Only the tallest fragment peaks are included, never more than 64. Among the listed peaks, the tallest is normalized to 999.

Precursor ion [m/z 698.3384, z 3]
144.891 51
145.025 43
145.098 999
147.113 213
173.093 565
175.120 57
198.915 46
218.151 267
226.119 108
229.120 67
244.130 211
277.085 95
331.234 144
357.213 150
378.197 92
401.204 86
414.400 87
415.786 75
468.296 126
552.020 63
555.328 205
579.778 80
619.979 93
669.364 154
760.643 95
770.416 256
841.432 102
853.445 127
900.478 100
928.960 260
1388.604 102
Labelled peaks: y1 +K (147.113), y2 +A (218.151), y3 +L (331.234), y4 +H (468.296), y5 +S (555.328), y6 +N (669.364), y7 +T (770.416), b2 +TA (173.093), b4 +LD (401.204), b8 (900.478), b10-H2O++ (579.778), a2 (145.098), int(LD) (229.120), int(DK) (244.130), int(EM[+15.9949]) (277.085), int(LDK) (357.213)
Possible identities:
1. TALDKIEEM[+15.9949]EM[+15.9949]TNSHLAK (prob. 0.99)
Modifications: oxidation on M9 and oxidation on M11
Elemental formula: C86H145N23O33S2
Error: +5.6 ppm
Backbone bonds with an ion: 10 of 17
Source protein: Leucine-rich repeat flightless-interacting protein 2 (LRRFIP2, Q9Y608)
Position in protein: 688-705
Taxon: Homo sapiens
Order taken from the database: T1-A2, L3-D4, K5-E8, M9-M11

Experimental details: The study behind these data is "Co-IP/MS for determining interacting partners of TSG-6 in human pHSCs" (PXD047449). The sample was sourced from Homo sapiens. Sample conditions: material: primary hepatic stellate cells; treatment: vehicle (PBS); time: 2 h; extract: anti-His tag co-immunoprecipitation. The proteins had been digested by trypsin. Measured on Orbitrap Fusion (HCD).